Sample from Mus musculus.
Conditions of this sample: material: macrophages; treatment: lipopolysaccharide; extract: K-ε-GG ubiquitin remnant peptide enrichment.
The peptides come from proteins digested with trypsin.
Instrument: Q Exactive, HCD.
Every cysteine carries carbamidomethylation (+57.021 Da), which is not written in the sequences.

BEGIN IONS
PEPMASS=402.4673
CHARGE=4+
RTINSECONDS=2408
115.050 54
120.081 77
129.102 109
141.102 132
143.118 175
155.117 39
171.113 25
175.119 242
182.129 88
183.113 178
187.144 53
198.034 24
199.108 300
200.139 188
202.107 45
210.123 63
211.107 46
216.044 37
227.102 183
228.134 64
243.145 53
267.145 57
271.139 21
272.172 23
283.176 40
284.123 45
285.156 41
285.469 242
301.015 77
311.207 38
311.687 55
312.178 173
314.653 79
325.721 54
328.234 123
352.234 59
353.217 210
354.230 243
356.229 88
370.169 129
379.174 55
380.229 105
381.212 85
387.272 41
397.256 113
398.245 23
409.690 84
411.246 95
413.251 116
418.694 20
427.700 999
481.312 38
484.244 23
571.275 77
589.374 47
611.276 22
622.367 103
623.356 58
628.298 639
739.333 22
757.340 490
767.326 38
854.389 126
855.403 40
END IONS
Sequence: QVGIK(+114.04)IPEGCVHR
P(correct): 99%
Chemical formula: C68H115N23O20S
Precursor error: -0.5 ppm
Cleavages seen: 10 of 12
Taxon: Mus musculus
Precursor neutral mass: 1605.840 Da
Order taken from the database: Q1-V2, I4-K5
Identified fragments: 175.119: y1 | 312.178: y2 | 411.246: y3 | 571.275: y4 | 628.298: y5 | 314.653: y5++ | 757.340: y6 | 379.174: y6++ | 854.389: y7 | 427.700: y7++ | 285.469: y7+++ | 484.244: y8++ | 228.134: b2 | 285.156: b3 | 611.276: y5-NH3 | 739.333: y6-H2O | 370.169: y6-H2O++ | 418.694: y7-H2O++ | 210.123: b2-H2O | 211.107: b2-NH3 | 267.145: b3-H2O | 380.229: b4-H2O | 381.212: b4-NH3 | 622.367: b5-H2O | 623.356: b5-NH3 | 311.687: b5-H2O++ | 200.139: a2 | 143.118: internal-GI-CO | 171.113: internal-GI | 199.108: internal-PE-CO | 227.102: internal-PE | 284.123: internal-PEG | 328.234: internal-IK(+114.04)-CO | 356.229: internal-IK(+114.04) | 413.251: internal-GIK(+114.04)